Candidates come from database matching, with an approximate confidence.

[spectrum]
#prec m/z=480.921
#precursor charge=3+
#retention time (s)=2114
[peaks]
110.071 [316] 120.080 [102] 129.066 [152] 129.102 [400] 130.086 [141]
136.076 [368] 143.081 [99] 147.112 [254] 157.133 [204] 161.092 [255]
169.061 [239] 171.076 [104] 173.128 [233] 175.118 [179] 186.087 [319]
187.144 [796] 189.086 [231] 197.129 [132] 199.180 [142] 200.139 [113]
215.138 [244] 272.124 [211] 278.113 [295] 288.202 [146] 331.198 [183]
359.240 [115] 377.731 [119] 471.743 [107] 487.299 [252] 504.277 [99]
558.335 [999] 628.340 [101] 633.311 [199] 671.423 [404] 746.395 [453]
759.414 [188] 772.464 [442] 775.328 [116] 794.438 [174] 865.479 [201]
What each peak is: 120.080 is imm. F | 129.102 is y1-18 | 130.086 is y1-17 | 136.076 is imm. Y | 147.112 is y1 | 169.061 is b2-17 | 186.087 is b2 | 331.198 is y3 | 628.340 is y11^2 | 794.438 is y7 | 865.479 is y8
Possible sequences:
* GQYNLATSKFPSK (probable)
PTMs: none | Monoisotopic mass: 1439.7409 Da | Share of listed intensity explained: 25% | Species: Nasonia vitripennis | Precursor neutral mass: 1439.741 Da | Order not shown by the fragments: G1-Q2, Y3-L5, T7-F10, P11-S12
Further peaks fit a co-eluting peptide: TSTIAQALR/2 at m/z 480.78, with 175.118 is y1 | 189.086 is b2 | 288.202 is y2 | 359.240 is y3 | 487.299 is y4 | 558.335 is y5 | 671.423 is y6 | 772.464 is y7

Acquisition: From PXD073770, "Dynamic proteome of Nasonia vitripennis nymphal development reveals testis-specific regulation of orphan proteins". Sample species: Nasonia vitripennis. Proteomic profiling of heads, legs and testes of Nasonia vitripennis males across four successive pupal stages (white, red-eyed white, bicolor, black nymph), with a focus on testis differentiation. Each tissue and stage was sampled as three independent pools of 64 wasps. The protease used was trypsin. Instrument = Q Exactive HF.